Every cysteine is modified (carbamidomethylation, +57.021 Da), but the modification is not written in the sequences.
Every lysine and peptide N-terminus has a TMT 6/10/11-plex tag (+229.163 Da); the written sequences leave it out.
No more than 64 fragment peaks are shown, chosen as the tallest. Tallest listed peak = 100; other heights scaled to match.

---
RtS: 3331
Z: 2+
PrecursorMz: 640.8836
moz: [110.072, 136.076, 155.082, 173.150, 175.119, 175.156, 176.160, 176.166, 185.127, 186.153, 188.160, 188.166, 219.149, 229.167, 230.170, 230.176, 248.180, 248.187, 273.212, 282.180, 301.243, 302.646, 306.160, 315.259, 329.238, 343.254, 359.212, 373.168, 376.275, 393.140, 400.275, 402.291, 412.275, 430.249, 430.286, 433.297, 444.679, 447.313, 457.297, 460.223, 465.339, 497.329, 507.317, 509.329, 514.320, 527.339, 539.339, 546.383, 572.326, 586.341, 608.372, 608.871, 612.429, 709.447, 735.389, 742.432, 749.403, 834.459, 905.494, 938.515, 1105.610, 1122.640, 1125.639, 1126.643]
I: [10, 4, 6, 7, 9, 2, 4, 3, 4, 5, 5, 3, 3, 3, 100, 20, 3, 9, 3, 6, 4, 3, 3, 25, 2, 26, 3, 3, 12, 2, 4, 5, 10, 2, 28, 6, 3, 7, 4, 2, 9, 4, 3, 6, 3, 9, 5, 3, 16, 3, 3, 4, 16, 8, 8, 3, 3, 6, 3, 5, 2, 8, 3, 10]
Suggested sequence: INEYVGK
Estimated confidence: 99%
Alternative assignments: -
Modifications: only the fixed ones | Chemical formula: C53[13C]8H99N11[15N]2O16 | Monoisotopic mass: 1279.7542 Da | Error: -1.2 ppm | Source protein: Hamartin (TSC1, Q92574) | Position in protein: 76-82
Identified fragments: {"y1 +K": 376.28, "y2 +G": 433.30, "y6": 938.52, "b1 +I": 343.25, "b2 +N": 457.30, "b3 +E": 586.34, "b4 +Y": 749.40, "b6 +VG": 905.49, "a1": 315.26, "imm. Y": 136.08, "intact tag": 230.17}

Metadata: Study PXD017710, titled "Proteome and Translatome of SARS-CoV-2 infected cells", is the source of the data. organism=Homo sapiens. The sample was digested using trypsin. Spectra from Q Exactive HF, fragmentation method HCD.